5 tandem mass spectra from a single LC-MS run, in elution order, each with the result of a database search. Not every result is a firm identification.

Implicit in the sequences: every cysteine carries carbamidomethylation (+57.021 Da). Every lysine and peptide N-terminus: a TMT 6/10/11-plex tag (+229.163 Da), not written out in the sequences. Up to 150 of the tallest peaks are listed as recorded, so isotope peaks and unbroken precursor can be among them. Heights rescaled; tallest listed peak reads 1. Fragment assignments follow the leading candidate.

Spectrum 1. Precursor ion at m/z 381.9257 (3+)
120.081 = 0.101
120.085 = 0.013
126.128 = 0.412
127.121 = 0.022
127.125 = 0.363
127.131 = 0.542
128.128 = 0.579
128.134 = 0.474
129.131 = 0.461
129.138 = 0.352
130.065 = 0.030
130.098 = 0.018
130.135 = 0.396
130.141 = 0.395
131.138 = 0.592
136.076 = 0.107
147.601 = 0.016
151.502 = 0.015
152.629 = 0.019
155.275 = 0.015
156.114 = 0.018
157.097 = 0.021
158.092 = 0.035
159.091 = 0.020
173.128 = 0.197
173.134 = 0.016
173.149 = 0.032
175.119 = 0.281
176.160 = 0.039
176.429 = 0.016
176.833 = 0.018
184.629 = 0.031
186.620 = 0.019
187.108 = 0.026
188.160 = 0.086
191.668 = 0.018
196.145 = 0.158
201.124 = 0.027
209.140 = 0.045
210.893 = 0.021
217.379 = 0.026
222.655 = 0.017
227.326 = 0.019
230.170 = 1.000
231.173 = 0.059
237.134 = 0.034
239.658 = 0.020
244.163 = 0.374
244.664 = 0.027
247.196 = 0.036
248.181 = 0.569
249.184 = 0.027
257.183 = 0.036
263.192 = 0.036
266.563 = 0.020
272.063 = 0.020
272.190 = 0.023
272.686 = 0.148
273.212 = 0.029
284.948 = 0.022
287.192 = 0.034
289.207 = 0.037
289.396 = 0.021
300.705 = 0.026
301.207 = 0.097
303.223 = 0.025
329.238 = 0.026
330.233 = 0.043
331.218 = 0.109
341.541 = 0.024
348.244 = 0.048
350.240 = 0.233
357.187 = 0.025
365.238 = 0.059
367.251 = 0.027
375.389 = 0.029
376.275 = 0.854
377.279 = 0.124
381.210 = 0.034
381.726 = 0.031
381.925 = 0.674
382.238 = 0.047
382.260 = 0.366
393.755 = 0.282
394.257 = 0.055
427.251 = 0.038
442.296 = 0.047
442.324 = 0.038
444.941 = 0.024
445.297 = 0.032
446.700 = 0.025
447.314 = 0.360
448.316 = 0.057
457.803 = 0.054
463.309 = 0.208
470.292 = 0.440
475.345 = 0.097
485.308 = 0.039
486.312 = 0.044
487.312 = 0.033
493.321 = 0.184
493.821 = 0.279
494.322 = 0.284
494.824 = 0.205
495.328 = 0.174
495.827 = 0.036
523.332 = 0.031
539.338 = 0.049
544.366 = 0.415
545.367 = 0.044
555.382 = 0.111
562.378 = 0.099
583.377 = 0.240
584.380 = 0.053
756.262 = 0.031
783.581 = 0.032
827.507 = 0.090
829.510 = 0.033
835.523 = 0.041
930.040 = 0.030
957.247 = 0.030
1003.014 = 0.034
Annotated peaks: no ion series assigned
Peptide candidates: not identified

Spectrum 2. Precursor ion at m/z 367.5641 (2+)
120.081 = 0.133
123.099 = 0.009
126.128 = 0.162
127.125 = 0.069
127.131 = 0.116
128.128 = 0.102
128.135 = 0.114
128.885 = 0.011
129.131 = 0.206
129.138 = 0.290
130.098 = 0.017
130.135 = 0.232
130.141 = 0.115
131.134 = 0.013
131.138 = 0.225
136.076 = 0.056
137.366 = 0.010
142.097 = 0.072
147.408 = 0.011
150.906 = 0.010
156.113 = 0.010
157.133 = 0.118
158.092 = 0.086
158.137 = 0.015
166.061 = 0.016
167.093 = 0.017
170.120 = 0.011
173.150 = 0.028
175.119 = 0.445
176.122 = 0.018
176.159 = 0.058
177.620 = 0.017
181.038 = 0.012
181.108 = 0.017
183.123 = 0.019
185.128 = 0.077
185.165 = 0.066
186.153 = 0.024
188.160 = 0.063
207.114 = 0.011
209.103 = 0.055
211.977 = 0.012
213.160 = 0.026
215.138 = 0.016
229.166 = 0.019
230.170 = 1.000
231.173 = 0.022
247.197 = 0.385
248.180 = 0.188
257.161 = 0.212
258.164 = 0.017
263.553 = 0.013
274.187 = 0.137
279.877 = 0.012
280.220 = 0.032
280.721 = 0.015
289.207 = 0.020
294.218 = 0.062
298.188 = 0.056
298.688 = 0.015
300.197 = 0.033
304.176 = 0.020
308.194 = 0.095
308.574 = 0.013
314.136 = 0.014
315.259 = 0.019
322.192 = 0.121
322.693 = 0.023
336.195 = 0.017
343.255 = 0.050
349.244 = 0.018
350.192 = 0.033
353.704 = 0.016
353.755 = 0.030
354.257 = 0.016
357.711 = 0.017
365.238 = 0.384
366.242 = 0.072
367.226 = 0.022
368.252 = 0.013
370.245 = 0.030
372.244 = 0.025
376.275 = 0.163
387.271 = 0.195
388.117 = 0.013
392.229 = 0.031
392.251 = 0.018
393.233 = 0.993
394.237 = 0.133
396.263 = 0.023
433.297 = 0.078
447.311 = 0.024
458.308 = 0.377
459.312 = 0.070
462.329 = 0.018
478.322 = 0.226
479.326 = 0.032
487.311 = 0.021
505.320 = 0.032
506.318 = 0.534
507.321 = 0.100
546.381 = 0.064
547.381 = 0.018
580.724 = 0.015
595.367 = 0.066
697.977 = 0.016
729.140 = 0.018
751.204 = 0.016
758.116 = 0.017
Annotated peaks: no ion series assigned
Peptide candidates: no peptide assigned

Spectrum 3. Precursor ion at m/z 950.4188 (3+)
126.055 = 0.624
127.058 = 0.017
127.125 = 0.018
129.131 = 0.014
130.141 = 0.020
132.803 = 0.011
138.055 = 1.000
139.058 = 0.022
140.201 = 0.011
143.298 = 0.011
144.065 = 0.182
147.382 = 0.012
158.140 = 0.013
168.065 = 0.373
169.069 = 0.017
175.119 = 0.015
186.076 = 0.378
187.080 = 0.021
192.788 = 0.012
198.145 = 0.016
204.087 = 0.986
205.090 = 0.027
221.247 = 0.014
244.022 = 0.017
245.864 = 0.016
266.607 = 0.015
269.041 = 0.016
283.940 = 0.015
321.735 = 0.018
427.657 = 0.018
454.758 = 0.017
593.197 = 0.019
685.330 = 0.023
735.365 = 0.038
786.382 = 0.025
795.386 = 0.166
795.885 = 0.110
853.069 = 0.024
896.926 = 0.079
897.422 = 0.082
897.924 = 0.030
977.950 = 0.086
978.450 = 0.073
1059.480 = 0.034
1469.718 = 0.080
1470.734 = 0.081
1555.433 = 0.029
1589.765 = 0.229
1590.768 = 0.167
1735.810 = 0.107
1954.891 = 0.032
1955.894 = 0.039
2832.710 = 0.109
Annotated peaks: no ion series assigned
Peptide candidates: unknown

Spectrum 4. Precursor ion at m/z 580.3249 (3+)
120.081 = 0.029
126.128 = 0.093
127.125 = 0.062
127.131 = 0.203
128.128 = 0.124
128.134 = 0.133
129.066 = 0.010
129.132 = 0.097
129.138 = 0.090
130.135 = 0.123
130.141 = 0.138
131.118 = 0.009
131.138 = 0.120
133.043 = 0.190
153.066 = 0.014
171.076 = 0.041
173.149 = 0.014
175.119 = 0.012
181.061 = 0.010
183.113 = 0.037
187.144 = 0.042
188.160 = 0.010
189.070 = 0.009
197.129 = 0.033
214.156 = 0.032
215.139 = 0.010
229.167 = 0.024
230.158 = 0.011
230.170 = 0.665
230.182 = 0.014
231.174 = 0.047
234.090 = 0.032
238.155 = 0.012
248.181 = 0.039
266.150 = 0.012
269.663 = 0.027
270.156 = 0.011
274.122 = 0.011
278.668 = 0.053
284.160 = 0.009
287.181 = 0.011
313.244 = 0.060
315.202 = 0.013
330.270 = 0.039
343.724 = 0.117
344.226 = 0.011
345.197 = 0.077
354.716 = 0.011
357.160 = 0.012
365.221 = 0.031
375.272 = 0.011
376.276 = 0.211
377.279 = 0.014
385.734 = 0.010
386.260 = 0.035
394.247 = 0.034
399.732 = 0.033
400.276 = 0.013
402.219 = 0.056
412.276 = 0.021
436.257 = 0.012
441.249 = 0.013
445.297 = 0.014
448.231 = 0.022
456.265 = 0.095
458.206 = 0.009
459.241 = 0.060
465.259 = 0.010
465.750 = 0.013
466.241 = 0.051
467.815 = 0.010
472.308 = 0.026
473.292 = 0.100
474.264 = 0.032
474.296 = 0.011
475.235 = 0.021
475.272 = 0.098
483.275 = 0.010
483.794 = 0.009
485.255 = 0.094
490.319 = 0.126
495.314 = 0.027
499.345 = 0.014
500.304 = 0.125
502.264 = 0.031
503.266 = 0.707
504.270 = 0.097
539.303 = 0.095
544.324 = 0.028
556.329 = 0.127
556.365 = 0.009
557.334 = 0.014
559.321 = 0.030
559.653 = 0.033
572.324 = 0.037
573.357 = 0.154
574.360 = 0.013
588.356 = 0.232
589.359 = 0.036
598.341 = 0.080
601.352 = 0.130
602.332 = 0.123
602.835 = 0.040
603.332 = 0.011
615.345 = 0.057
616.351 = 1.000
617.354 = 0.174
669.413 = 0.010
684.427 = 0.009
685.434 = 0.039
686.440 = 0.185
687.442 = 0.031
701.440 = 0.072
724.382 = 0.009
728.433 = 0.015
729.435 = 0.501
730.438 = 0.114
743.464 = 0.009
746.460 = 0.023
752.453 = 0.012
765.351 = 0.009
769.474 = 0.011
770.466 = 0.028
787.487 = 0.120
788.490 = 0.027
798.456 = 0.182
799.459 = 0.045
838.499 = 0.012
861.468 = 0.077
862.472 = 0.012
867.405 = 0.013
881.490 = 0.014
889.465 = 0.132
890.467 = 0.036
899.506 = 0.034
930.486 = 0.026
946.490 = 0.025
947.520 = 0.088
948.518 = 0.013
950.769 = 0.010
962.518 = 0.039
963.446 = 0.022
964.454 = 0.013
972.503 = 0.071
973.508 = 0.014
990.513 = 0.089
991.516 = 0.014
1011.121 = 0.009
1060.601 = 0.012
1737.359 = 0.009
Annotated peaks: no ion series assigned
Peptide candidates: none found

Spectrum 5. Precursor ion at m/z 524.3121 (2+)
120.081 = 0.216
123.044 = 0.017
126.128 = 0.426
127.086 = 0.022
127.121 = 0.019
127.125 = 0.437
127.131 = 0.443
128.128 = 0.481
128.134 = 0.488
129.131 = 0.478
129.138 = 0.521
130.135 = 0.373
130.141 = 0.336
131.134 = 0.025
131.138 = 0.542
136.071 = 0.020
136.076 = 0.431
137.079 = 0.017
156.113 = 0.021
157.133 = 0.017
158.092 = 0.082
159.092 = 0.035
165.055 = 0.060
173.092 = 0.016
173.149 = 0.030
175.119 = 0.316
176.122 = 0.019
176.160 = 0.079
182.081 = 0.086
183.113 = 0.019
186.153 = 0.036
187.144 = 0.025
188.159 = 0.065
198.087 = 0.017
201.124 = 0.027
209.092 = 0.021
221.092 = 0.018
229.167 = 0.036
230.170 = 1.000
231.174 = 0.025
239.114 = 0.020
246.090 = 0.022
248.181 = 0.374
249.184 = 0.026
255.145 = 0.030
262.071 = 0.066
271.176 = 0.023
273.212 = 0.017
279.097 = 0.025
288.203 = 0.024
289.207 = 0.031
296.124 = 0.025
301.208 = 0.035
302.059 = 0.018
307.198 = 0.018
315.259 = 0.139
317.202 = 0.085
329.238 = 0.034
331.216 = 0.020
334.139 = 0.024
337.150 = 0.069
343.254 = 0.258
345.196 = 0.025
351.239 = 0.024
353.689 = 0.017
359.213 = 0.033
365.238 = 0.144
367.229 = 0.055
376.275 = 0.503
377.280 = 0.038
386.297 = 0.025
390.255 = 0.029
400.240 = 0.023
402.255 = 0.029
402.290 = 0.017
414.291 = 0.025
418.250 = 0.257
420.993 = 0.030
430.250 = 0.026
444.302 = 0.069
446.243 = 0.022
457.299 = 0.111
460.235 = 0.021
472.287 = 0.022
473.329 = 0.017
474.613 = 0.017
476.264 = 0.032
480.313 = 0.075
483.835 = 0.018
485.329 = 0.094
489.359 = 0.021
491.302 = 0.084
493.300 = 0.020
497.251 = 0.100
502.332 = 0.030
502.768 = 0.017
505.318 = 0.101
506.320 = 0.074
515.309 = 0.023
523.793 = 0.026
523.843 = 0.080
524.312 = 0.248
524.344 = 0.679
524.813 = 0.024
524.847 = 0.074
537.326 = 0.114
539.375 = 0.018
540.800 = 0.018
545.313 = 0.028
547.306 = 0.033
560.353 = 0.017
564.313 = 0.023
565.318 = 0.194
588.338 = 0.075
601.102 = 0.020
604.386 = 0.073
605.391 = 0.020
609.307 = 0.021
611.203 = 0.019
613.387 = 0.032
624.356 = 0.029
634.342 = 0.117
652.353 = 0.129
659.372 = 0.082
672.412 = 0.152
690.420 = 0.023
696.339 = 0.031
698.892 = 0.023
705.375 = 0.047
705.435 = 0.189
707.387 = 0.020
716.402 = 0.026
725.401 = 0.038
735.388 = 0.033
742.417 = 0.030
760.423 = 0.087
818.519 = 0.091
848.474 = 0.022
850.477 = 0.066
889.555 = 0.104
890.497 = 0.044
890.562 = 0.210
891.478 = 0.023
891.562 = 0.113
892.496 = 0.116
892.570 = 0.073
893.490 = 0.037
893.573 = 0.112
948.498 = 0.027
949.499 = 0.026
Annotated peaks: y1 +R at 175.12, y2 +L at 288.20, y6 at 705.38, b1 +L at 343.25, b2 +N at 457.30, b3 +M at 588.34, b4 +A at 659.37, b5 +T at 760.42, y1-NH3 at 158.09, y2-NH3 at 271.18, b5-H2O at 742.42, a1 at 315.26, precursor-H2O^2 at 515.31, precursor^2 at 524.31, whole tag at 230.17, tag reporter at 126.13, tag reporter at 127.12, tag reporter at 127.13, tag reporter at 127.13, tag reporter at 128.13, tag reporter at 128.13, tag reporter at 129.13, tag reporter at 129.14, tag reporter at 130.14, tag reporter at 130.14, tag reporter at 131.13, tag reporter at 131.14, y1 iso1 at 176.12, whole tag iso1 at 231.17, precursor^2 iso1 at 524.81
Peptide candidates:
#1 LNMATLR, 0.70

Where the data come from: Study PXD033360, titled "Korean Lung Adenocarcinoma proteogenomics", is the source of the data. This sample is of Homo sapiens origin. The sample: material: lung tissue; clinical group: never-smoker lung adenocarcinoma without EGFR or ALK alteration; extract: tryptic peptides, high-pH reversed-phase fraction, global proteome; fraction: 17. Digestion of the proteins employed trypsin. Note that the data were acquired on Q Exactive with HCD fragmentation.